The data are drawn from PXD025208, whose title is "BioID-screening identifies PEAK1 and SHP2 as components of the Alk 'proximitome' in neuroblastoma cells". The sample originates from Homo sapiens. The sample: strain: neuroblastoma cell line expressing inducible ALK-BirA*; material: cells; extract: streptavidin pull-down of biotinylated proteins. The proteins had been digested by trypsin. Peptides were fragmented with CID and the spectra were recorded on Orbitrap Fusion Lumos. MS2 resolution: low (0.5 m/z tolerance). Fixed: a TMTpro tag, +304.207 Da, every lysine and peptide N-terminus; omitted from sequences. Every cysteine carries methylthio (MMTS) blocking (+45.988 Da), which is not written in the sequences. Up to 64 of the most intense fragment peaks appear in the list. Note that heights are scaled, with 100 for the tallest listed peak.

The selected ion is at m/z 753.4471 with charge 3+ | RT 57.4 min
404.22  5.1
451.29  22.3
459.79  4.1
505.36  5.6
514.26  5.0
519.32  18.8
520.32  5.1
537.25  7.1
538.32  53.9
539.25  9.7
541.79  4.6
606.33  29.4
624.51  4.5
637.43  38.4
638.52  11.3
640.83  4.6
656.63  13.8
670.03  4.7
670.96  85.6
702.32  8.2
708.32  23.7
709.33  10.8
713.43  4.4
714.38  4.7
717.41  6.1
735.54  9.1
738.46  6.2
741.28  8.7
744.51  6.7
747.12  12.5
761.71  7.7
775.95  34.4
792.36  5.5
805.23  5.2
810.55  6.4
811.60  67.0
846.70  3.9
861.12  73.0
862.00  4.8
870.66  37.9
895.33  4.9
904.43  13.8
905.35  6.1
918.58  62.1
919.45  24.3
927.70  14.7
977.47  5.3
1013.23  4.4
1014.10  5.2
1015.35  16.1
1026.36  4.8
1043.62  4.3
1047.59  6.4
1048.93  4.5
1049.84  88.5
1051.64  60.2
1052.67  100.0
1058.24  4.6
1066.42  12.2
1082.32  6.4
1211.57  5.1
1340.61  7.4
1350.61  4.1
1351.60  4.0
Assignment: VDMKEEPLAVSK
Posterior probability: 99%
Modifications: only the fixed ones; Calculated monoisotopic mass: 2257.3173 Da; Mass error: +0.9 ppm; Cleavages seen: 9 of 11; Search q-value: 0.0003; Protein: Proliferation marker protein Ki-67 (MKI67, P46013); Position in protein: 2489-2500; Precursor neutral mass: 2257.319 Da
Interpreted peaks: {"b6^2": 670.96, "b10^2": 861.12, "b9^2": 811.60, "y6": 918.58, "y2": 538.32, "y3": 637.43, "y10^2": 870.66, "b8^2": 775.95, "b5^2": 606.33, "y6 M+1": 919.45, "y4": 708.32, "y1": 451.29, "b2": 519.32, "b11^2": 904.43, "y3 M+1": 638.52, "y4 M+1": 709.33, "y2 M+1": 539.25, "b6": 1340.61, "y7": 1047.59, "b1": 404.22, "b5": 1211.57, "b4^2": 541.79, "y6^2": 459.79}